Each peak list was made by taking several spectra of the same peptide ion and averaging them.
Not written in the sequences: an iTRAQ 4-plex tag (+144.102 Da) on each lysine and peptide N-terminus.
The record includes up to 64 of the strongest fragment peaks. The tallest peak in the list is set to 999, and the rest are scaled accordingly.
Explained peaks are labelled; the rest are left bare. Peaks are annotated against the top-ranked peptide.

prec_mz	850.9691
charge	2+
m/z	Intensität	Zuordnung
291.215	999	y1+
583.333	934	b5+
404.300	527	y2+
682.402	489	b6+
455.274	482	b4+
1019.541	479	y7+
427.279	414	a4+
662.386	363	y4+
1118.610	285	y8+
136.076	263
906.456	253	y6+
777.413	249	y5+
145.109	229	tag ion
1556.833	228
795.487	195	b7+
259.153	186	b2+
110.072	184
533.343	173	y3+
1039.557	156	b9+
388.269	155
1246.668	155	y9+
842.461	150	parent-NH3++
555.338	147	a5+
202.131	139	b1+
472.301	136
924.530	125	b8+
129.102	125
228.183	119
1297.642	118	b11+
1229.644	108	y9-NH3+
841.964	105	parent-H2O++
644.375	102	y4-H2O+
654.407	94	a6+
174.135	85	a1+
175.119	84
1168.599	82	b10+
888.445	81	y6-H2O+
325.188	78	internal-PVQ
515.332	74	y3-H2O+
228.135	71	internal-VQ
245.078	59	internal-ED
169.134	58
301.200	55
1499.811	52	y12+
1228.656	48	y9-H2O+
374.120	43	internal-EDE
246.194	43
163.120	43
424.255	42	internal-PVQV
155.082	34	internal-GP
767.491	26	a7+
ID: GGPVQVLEDEELK [99%]
Modified residues: only the fixed ones | Theoretical neutral mass: 1699.9236 Da | Explained intensity: 85% | Bond coverage: 11 of 12 | Residues whose order the peaks leave open: P3-V4

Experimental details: The analysed material came from Plasmodium falciparum. MS2 fragmentation method: HCD.